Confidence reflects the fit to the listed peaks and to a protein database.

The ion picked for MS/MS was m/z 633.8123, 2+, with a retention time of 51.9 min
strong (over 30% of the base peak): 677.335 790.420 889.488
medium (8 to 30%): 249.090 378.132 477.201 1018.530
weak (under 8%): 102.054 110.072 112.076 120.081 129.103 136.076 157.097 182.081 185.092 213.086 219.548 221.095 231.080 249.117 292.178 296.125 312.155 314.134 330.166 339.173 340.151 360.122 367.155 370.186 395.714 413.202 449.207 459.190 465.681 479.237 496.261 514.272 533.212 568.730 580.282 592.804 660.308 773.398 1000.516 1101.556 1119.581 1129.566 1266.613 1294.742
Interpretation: M(ox)TEVLPNQRY (prob. 0.99)
Modifications: oxidation on M1 | Elemental formula: C54H87N15O18S | Calculated monoisotopic mass: 1265.6074 Da | Matched intensity: 88% | Bond coverage: 7 of 9 | Protein: SEC14-like protein 2 (SEC14L2, O76054) | Residues: 333-342 | Protein's organism: Homo sapiens | Observed mass: 1265.610 Da | Order not shown by the fragments: N7-R9
Fragment assignments:
677.34  y5+
790.42  y6+
889.49  y7+
1018.53  y8+
249.09  b2+
378.13  b3+
477.20  b4+
449.21  a4+
1119.58  y9+
221.10  a2+
459.19  b4-H2O+
660.31  y5-NH3+
136.08  imm Y
339.17  y5++
1266.61  p+
231.08  b2-H2O+
580.28  y4+
185.09  b2-CH4SO+
1000.52  y8-H2O+
312.16  TEV-H2O internal
330.17  TEV internal
360.12  b3-H2O+
102.05  imm E
182.08  y1+
496.26  PNQR internal
314.13  b3-CH4SO+
773.40  y6-NH3+
395.71  y6++
413.20  b4-CH4SO+

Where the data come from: The biological material was derived from Homo sapiens. Sample details: extract: MHC class I immunoprecipitated peptides. Enzyme field: none; sample not digested. Mass spectrometer: orbitrap.